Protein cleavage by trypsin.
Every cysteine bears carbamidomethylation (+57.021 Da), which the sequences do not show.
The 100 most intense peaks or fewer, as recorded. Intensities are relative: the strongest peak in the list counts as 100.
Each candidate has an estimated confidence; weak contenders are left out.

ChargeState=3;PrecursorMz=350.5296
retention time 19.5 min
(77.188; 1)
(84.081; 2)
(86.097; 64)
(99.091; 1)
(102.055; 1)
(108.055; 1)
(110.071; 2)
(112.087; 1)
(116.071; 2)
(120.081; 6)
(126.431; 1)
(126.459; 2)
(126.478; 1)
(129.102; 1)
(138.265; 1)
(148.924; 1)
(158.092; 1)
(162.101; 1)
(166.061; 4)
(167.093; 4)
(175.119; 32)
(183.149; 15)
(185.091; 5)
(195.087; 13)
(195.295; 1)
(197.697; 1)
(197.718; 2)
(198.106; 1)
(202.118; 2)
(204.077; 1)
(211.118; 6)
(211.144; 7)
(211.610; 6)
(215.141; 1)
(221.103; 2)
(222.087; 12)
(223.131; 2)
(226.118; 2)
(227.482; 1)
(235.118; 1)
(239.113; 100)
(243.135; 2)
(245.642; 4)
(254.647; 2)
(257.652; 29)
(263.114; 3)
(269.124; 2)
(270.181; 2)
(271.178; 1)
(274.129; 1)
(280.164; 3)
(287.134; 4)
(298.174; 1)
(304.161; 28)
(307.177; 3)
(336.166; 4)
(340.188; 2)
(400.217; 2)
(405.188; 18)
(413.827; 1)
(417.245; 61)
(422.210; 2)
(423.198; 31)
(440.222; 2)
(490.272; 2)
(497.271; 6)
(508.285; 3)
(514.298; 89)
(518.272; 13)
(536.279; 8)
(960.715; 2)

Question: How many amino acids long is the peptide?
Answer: 9 residues in total.

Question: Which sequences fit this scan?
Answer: THPSIPLER
Certainty: near certain, 99%
Could also be: none close

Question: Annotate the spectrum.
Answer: 86.097: imm(L/I), 102.055: imm(E), 110.071: imm(H), 112.087: imm(R-17), 158.092: y1-17, 175.119: y1, 183.149: internal-IP-28, 185.091: internal-PS, 211.118: a2, 211.144: internal-IP, 215.141: internal-LE-28, 221.103: b2-18, 235.118: internal-HP, 239.113: b2, 243.135: internal-LE, 257.652: y4^2, 280.164: internal-PSI-18, 287.134: y2-17, 298.174: internal-PSI, 304.161: y2, 336.166: b3, 340.188: internal-PLE, 400.217: y3-17, 405.188: b4-18, 417.245: y3, 423.198: b4, 497.271: y4-17, 508.285: a5, 514.298: y4, 518.272: b5-18, 536.279: b5

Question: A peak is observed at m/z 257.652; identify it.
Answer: The peak at m/z 257.652 is assigned to y4^2, which represents the last 4 residues (PLER), charge 2+.